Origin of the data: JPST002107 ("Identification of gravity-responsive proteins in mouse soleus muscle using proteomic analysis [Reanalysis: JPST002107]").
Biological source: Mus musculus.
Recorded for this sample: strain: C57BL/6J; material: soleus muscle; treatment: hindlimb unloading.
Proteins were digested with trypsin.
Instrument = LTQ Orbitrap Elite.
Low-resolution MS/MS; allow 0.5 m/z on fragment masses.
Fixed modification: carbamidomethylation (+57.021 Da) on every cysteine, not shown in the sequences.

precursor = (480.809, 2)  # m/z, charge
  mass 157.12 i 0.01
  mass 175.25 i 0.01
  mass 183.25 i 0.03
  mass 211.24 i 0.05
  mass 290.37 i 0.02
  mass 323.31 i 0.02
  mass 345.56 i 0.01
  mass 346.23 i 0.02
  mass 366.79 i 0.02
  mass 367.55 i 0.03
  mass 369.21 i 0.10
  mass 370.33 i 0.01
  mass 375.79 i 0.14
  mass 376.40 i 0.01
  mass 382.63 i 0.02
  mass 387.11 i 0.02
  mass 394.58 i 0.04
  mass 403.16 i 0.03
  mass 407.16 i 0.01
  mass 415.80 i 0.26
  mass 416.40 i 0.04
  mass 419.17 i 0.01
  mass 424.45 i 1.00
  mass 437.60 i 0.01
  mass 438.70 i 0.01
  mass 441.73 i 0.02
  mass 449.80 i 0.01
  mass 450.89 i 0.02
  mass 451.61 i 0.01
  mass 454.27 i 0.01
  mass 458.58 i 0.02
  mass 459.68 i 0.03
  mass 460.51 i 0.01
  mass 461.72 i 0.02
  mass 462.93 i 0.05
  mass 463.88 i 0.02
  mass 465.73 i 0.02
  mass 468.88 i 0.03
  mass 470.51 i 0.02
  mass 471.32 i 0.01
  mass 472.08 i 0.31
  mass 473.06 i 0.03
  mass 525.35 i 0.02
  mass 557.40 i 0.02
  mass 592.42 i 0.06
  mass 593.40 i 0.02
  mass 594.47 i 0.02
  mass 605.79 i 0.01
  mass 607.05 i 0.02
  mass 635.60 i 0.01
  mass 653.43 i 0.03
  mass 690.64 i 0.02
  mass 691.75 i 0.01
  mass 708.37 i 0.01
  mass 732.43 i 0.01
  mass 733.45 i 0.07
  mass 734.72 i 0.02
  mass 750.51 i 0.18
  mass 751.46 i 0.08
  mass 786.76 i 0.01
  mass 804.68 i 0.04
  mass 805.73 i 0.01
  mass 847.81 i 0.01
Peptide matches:
* IPPKRPPR 0.99
Calculated monoisotopic mass: 959.6029 Da; Cleavages seen: 5 of 7; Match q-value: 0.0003; Source protein: PDZ and LIM domain 5 (Pdlim5, Q9CRA2); Protein positions: 110-117; Organism: Mus musculus; Precursor neutral mass: 959.603 Da; Order not fixed by the main ion series: P6-R8
Identified fragments: a2 183.25; b2 211.24; y3 369.21; y3 isotope 370.33; y6++ 375.79; y7++ 424.45; precursor-H2O++ 472.08; y4 525.35; b5 592.42; b5 isotope 593.40; y5 653.43; y6-NH3 733.45; y6 750.51; y6 isotope 751.46